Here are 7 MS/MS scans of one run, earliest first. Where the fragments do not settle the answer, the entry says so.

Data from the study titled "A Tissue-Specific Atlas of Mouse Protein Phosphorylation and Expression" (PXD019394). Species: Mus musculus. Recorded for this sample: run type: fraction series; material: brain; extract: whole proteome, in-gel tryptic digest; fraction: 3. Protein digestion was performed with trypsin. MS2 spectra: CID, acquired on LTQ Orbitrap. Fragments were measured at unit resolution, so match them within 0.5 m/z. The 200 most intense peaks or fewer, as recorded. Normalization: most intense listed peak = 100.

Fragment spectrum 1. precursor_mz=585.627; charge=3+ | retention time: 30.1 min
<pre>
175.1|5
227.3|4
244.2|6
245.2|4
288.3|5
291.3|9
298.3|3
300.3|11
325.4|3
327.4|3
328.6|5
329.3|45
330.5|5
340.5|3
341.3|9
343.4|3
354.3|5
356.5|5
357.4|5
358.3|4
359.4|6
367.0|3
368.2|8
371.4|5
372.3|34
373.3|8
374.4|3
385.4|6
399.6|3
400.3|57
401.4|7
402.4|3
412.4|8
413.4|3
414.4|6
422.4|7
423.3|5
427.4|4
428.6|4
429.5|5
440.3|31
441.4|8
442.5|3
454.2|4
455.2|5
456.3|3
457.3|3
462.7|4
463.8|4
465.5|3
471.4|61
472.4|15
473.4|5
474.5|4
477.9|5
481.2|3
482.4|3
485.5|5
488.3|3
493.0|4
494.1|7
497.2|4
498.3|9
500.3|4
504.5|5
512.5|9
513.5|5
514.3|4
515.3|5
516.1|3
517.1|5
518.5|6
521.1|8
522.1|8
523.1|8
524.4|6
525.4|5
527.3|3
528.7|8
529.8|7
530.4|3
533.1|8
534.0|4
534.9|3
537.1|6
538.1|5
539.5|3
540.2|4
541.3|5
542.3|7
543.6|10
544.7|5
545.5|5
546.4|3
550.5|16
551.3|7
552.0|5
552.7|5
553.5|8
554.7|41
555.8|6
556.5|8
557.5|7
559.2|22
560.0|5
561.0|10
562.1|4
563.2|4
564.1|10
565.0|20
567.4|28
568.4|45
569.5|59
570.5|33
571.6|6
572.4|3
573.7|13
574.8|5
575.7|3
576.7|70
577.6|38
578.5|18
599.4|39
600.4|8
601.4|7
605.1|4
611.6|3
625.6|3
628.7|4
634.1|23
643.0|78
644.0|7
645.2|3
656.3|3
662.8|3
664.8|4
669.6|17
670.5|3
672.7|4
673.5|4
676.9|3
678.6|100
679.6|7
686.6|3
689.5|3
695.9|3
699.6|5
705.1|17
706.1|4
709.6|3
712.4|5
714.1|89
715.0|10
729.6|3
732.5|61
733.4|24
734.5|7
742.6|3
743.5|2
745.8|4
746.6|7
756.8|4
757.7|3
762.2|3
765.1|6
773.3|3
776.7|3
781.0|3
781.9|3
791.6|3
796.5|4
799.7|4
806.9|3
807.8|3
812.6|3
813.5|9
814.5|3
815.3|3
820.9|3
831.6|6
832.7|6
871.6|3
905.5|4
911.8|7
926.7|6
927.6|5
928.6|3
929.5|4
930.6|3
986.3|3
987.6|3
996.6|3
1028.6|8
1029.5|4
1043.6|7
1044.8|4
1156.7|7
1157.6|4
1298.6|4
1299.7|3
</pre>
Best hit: KVQAEDEAN(+0.98)GLQAAPGR
Probability correct: 80%
Could also be: KVQ(+0.98)AEDEANGLQAAPGR, probability 10%
Fragment ions (first sequence): y6++ (300.3); y3 (329.3); y4 (400.3); y4 M+1 (401.4); y5 (471.4); y5 M+1 (472.4); y6 (599.4); b12-H2O++ (634.1); b12++ (643.0); b13-H2O++ (669.6); b13++ (678.6); b14-H2O++ (705.1); b14++ (714.1); b8 (871.6); b10 (1043.6); b10 M+1 (1044.8); b11 (1156.7); b11 M+1 (1157.6)

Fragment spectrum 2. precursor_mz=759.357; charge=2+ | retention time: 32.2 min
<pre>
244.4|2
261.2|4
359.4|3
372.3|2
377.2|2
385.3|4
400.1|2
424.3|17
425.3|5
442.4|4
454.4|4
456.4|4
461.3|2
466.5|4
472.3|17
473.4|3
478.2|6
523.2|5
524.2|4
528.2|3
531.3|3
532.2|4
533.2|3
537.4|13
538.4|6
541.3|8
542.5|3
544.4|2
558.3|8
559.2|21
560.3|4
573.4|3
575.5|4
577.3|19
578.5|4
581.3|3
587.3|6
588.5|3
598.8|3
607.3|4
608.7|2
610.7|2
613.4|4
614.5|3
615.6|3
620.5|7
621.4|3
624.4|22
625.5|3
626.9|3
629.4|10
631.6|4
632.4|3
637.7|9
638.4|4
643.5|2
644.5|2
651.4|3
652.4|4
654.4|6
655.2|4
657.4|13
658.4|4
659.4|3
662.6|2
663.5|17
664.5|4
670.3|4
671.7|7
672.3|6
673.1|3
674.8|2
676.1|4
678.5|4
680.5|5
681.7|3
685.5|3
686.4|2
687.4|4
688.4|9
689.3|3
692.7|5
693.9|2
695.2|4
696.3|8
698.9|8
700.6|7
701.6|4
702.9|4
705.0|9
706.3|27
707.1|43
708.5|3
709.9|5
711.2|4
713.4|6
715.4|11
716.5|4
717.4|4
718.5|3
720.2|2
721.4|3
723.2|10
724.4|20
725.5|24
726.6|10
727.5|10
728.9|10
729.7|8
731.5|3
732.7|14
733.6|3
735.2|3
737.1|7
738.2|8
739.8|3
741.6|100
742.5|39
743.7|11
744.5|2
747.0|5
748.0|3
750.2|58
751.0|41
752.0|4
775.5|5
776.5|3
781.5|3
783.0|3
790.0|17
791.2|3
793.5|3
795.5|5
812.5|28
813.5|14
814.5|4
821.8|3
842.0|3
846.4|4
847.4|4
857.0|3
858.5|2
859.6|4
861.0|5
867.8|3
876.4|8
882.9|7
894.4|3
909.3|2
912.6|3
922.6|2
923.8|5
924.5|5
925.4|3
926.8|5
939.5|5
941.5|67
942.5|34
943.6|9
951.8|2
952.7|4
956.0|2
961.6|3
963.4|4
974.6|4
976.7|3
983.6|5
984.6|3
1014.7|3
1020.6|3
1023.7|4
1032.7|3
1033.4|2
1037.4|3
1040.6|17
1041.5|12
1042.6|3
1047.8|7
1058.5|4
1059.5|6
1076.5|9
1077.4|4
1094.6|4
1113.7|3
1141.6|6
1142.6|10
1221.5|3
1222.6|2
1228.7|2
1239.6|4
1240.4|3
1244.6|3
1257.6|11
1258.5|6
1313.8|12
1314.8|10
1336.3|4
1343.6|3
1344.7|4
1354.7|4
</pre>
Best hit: SSSN(+0.98)TVESTSLYNK
Probability correct: 95%
Fragment ions: y2 (261.2); b4 (377.2); y3 (424.3); y3 M+1 (425.3); b5-NH3 (461.3); b5 (478.2); y4 (537.4); b6-H2O (559.2); b6 (577.3); b6 M+1 (578.5); y5 (624.4); y5 M+1 (625.5); b7-H2O (688.4); b7 (706.3); y13-H2O++ (707.1); y6 (725.5); y6 M+1 (726.6); precursor-H2O++ (750.2); b8 (793.5); y7 (812.5); y7 M+1 (813.5); b9-H2O (876.4); b9 (894.4); y8 (941.5); y8 M+1 (942.5); b10-H2O (963.4); y9 (1040.6); y9 M+1 (1041.5); b11-H2O (1076.5); b11-H2O M+1 (1077.4); b11 (1094.6); b12 (1257.6); b12 M+1 (1258.5); b13-NH3 (1354.7)

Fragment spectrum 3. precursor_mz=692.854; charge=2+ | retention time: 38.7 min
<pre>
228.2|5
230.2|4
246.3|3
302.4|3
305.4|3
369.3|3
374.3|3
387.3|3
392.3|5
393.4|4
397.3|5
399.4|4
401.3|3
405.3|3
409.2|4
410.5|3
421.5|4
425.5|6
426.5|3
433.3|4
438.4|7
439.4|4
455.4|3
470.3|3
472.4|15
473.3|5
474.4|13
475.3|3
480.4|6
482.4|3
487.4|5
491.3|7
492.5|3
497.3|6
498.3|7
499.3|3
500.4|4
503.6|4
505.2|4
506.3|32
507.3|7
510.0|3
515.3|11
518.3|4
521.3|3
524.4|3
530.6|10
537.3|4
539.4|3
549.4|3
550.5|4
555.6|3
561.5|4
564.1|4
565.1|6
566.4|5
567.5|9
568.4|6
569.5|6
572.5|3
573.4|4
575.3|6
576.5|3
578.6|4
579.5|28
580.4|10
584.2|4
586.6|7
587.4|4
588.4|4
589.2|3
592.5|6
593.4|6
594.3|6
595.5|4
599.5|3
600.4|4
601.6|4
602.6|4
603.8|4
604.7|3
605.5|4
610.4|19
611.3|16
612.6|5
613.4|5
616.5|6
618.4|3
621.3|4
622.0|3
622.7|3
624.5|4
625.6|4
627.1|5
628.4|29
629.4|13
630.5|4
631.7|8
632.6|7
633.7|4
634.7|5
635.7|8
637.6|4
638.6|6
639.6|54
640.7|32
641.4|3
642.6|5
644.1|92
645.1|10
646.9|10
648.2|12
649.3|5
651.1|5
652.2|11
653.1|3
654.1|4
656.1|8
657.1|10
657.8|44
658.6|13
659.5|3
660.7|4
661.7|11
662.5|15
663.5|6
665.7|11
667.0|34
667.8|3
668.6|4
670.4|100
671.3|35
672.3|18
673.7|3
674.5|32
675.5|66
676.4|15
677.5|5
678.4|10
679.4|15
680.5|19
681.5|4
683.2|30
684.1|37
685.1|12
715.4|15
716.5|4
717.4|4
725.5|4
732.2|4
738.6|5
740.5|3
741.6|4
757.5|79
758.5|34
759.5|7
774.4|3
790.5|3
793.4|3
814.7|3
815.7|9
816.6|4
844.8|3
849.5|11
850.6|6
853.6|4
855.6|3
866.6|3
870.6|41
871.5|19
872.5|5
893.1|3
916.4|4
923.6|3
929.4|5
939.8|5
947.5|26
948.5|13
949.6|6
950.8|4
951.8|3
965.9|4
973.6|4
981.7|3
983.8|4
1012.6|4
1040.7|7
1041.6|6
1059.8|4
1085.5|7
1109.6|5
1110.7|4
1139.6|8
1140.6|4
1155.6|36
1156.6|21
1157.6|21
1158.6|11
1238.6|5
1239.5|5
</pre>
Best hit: TQN(+0.98)GLLSPPAEEK
Probability correct: 95%
Fragment ions: b2 (230.2); y3 (405.3); b5-H2O (497.3); b5-NH3 (498.3); b5 (515.3); y5 (573.4); b6-H2O (610.4); b6 (628.4); b6 M+1 (629.4); y6 (670.4); y6 M+1 (671.3); precursor-H2O++ (684.1); b7 (715.4); b7 M+1 (716.5); y7 (757.5); y7 M+1 (758.5); y8 (870.6); y8 M+1 (871.5); b11 (1109.6); b11 M+1 (1110.7); y11 (1155.6); y11 M+1 (1156.6); b12 (1238.6); b12 M+1 (1239.5)

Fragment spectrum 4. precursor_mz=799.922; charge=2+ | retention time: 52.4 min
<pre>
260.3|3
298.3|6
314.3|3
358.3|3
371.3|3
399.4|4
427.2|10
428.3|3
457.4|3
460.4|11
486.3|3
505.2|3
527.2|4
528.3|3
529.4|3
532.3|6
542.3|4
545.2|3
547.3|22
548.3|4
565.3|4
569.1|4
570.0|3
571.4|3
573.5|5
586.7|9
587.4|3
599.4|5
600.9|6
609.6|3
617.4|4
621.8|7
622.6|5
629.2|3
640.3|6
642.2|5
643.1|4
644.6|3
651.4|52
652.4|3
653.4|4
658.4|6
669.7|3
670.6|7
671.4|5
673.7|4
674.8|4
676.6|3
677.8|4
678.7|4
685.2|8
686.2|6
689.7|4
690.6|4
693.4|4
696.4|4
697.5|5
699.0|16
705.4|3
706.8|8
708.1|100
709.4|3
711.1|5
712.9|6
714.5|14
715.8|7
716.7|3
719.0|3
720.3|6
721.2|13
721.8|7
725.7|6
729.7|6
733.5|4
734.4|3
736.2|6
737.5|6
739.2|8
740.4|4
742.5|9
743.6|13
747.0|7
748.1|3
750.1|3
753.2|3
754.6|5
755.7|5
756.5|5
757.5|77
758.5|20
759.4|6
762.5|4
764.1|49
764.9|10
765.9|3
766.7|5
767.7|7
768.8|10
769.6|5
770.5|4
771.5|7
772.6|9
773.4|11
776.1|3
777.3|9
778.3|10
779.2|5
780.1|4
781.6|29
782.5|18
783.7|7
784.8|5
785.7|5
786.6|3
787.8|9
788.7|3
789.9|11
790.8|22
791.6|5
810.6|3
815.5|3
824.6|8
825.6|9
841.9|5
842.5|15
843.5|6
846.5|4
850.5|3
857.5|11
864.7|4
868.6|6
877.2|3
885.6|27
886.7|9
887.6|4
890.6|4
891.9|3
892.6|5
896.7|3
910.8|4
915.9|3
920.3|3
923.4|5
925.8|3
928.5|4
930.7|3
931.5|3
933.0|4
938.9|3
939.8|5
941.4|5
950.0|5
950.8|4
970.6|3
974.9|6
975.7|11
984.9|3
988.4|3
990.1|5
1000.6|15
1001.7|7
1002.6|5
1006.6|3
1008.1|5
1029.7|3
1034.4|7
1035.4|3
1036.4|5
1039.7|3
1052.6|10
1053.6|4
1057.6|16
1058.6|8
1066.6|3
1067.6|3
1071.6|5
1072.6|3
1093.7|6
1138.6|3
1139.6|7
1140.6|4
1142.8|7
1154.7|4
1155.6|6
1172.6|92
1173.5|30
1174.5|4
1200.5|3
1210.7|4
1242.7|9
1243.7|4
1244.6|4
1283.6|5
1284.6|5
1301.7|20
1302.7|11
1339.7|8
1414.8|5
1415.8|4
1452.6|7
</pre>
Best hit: IAIEN(+0.98)GDQPLSAELK
Probability correct: 98%
Fragment ions: y2 (260.3); b3 (298.3); a4 (399.4); y4 (460.4); b5 (542.3); y5 (547.3); y5 M+1 (548.3); a6 (571.4); b6 (599.4); y12++ (651.4); y13-H2O++ (699.0); y13++ (708.1); b7 (714.5); y14++ (743.6); y7 (757.5); y7 M+1 (758.5); precursor-H2O++ (790.8); b8 (842.5); b8 M+1 (843.5); y8-NH3 (868.6); y8 (885.6); y8 M+1 (886.7); y9 (1000.6); y9 M+1 (1001.7); b10 (1052.6); b10 M+1 (1053.6); y10 (1057.6); y10 M+1 (1058.6); b11 (1139.6); b11 M+1 (1140.6); y11-H2O (1154.7); y11 (1172.6); y11 M+1 (1173.5); b12 (1210.7); y12 (1301.7); y12 M+1 (1302.7); b13 (1339.7); y13 (1414.8); y13 M+1 (1415.8)

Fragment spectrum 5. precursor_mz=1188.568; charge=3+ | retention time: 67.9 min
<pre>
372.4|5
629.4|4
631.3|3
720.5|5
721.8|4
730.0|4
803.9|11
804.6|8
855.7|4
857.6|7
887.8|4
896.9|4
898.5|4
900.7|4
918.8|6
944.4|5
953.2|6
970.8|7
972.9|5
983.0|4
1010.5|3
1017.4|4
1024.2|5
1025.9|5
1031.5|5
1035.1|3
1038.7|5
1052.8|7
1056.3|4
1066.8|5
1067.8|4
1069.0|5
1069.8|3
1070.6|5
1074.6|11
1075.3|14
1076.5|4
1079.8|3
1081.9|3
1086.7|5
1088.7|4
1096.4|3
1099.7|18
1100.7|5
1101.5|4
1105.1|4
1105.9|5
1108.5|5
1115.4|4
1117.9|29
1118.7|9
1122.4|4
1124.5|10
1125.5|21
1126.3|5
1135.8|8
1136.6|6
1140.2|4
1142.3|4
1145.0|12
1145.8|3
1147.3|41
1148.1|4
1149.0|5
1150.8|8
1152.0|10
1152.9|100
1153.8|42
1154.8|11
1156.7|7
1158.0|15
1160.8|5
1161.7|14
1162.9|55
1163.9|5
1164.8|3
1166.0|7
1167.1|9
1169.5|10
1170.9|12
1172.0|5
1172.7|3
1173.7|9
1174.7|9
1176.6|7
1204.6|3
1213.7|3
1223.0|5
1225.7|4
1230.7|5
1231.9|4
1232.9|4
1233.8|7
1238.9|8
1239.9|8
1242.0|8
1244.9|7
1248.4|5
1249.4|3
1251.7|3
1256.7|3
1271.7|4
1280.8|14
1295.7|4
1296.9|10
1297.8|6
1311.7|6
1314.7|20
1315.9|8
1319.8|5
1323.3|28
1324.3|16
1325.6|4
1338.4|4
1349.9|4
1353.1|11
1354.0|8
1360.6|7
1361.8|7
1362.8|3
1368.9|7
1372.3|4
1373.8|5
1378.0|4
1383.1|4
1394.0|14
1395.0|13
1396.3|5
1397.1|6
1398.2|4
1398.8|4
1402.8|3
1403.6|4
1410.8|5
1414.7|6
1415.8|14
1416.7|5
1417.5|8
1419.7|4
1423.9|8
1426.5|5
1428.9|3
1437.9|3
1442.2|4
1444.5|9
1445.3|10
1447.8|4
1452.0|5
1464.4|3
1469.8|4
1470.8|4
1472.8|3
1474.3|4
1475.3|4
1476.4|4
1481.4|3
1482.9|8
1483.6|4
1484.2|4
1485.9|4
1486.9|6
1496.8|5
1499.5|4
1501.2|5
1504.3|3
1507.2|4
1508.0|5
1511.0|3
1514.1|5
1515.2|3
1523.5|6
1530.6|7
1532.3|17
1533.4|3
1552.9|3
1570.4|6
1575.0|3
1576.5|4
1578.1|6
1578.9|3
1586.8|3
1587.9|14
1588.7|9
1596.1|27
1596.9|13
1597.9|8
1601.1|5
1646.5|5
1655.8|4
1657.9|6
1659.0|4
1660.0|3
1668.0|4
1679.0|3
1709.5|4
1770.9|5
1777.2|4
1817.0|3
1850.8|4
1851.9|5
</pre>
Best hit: C(+57.02)DIN(+0.98)GDTPNVDPLTHAALGDASEVEIDELQPQK isolated at M+1
Probability correct: 35%
Could also be: C(+57.02)DINGDTPNVDPLTHAALGDASEVEIDELQPQK isolated at M+2, probability 25%; C(+57.02)DINGDTPN(+0.98)VDPLTHAALGDASEVEIDELQPQK isolated at M+1, probability 20%
Fragment ions (first sequence): b21++ (1075.3); y9 (1099.7); y9 M+1 (1100.7); y23++ (1238.9); b25++ (1296.9); y26++ (1394.0); y12 (1414.7); y27++ (1444.5); b29++ (1532.3); b30++ (1596.1); y16 (1770.9)

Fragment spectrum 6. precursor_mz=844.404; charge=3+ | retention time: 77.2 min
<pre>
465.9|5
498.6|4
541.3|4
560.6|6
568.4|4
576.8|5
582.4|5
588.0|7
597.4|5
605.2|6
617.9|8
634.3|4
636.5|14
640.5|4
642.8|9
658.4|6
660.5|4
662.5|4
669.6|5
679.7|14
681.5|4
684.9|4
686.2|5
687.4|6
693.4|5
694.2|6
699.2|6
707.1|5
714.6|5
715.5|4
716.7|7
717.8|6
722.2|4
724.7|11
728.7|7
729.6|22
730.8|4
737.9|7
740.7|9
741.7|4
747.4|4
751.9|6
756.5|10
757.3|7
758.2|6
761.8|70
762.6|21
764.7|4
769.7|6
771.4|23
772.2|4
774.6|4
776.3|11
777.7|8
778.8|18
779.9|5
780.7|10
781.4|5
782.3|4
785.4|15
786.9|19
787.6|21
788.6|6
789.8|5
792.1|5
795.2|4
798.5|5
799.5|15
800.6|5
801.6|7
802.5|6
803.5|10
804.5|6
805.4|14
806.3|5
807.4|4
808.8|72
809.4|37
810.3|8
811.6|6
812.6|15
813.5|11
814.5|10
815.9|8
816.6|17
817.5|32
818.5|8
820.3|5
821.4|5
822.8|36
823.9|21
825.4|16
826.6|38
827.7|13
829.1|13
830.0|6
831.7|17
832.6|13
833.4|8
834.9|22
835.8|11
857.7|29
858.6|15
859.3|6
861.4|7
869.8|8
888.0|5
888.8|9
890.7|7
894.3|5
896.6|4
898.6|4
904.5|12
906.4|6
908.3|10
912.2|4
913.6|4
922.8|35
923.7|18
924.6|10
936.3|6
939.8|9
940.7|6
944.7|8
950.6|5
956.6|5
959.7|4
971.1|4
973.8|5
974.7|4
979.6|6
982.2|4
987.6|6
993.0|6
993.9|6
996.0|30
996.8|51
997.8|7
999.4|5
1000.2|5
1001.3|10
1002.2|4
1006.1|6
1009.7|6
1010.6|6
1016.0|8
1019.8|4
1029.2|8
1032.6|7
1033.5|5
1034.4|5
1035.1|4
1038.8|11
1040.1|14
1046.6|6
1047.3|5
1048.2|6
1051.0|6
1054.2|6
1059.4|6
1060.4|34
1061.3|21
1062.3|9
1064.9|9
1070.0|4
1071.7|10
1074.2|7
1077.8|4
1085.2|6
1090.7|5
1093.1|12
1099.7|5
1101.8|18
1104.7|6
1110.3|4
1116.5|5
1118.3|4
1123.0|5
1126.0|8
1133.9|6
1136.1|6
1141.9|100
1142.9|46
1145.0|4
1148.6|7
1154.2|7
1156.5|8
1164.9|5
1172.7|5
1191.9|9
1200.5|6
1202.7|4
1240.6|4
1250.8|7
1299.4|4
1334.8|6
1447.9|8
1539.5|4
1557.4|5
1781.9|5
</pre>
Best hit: TFYQFEAAWDSSMHNSLLLNR isolated at M+1
Probability correct: 50%
Could also be: TFYQFEAAWDSSMHNSLLLN(+0.98)R, probability 45%
Fragment ions (first sequence): y11++ (636.5); b5 (687.4); y19+++ (761.8); y13++ (786.9); y14++ (822.8); b15++ (908.3); y16++ (922.8); y17++ (996.0); y18++ (1060.4); b18++ (1064.9); y19++ (1141.9)

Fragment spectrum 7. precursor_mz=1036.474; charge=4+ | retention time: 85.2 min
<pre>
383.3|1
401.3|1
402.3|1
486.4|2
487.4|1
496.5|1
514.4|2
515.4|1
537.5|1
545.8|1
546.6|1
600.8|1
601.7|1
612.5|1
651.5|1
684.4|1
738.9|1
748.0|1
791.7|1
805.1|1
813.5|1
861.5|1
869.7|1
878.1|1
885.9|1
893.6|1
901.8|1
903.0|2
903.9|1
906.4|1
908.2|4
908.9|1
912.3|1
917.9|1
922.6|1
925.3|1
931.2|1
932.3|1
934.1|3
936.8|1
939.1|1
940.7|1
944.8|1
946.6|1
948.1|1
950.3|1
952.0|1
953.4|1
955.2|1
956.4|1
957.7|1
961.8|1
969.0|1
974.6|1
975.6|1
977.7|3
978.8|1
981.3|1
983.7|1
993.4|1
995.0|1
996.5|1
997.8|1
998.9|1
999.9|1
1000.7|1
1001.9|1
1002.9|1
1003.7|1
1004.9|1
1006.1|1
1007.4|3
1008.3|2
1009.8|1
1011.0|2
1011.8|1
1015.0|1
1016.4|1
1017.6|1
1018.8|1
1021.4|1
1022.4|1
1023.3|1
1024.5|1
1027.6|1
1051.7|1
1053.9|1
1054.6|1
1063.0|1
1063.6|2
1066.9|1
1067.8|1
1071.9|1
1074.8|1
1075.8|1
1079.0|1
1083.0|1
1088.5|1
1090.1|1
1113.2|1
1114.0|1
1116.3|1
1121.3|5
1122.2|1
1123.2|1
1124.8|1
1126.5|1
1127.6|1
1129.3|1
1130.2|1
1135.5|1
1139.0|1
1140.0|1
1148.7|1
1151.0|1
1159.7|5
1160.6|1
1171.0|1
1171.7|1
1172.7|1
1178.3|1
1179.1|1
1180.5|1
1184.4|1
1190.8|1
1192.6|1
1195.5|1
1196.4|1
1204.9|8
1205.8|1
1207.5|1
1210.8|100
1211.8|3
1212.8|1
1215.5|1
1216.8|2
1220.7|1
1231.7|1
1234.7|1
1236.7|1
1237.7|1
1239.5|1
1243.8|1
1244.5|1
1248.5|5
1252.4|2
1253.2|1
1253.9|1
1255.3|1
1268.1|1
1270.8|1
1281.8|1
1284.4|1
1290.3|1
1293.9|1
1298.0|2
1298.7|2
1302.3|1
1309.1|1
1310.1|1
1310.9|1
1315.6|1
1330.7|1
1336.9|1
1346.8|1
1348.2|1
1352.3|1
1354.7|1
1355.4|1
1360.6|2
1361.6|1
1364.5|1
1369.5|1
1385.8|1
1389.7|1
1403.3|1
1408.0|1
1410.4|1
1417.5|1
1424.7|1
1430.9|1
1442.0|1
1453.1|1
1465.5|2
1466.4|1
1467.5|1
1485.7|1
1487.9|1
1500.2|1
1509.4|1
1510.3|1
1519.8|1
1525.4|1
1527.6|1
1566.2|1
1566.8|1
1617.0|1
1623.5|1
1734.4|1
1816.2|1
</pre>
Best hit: LTWIPGDDNNSPITDYVVQ(+0.98)FEEDQFQPGVWHDHSR
Probability correct: 50%
Could also be: LTWIPGDDNNSPITDYVVQFEEDQFQ(+0.98)PGVWHDHSR, probability 15%; LTWIPGDDNNSPITDYVVQFEEDQ(+0.98)FQPGVWHDHSR, probability 15%
Fragment ions (first sequence): y15++ (934.1); y24+++ (977.7); y16++ (1007.4); y31+++ (1210.8); y32+++ (1248.5); y22++ (1360.6)